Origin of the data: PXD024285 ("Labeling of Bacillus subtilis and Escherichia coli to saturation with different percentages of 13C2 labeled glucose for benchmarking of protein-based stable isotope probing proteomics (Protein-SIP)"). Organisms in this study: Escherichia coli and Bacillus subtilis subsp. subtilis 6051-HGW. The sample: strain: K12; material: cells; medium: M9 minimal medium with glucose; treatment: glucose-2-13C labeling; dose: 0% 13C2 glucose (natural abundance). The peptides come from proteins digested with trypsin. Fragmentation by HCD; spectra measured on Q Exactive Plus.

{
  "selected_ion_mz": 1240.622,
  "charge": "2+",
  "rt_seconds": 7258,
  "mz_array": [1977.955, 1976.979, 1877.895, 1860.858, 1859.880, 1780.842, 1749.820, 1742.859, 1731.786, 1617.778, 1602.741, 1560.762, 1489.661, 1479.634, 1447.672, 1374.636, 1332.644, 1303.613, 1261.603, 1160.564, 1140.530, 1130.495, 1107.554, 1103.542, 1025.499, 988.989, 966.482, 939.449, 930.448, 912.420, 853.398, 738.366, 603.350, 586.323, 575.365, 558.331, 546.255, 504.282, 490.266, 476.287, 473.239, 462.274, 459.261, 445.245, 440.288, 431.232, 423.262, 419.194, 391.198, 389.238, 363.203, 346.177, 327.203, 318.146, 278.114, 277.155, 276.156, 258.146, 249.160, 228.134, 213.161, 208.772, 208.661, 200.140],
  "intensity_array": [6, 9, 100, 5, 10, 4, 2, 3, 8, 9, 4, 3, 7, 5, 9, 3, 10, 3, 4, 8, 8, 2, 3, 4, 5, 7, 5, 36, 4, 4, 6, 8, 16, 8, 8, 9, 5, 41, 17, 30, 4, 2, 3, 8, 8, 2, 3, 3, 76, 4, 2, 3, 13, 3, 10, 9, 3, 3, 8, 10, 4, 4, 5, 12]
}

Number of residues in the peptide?
Its length is 22 residues.

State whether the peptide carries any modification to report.
No, there is none to report.

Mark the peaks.
276.156 (y(2)), 389.238 (y(3)), 738.366 (y(6)), 853.398 (y(7)), 966.482 (y(8)), 1103.542 (y(9)), 1160.564 (y(10)), 1261.603 (y(11)), 1332.644 (y(12)), 1447.672 (y(13)), 1560.762 (y(14)), 1617.778 (y(15)), 1780.842 (y(16)), 1877.895 (y(17)), 939.449 (y(17)(2+)), 277.155 (b(2)), 391.198 (b(3)), 504.282 (b(4)), 603.350 (b(5)), 1976.979 (b(18)), 988.989 (b(18)(2+)), 258.146 (y(2)-18), 1859.880 (y(17)-18), 1860.858 (y(17)-17), 930.448 (y(17)-18(2+)), 586.323 (b(5)-17), 249.160 (a(2)), 363.203 (a(3)), 476.287 (a(4)), 200.140 (int. NI-28), 213.161 (int. IV), 228.134 (int. NI), 278.114 (int. YN), 318.146 (int. PYG), 327.203 (int. NIV), 431.232 (int. PYGI), 490.266 (int. YNIV), 546.255 (int. PYGID)

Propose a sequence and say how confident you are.
LYNIVPYGIDATGHIDYADLEK [0.99]

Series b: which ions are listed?
b2, b3, b4, b5 and b18.

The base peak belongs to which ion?
mz=1877.895; ion=y(17); description=the last 17 residues (PYGIDATGHIDYADLEK), charge 1+